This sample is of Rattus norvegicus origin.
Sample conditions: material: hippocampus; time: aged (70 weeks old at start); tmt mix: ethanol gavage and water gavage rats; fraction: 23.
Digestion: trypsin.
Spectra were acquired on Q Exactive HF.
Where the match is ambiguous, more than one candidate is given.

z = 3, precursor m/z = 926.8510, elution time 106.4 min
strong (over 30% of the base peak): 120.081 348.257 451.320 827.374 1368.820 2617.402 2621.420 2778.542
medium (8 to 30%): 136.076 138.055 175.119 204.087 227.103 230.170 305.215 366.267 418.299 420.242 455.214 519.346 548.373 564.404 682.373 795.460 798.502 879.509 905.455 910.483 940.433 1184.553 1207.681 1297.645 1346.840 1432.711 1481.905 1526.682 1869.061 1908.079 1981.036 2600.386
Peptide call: no reliable match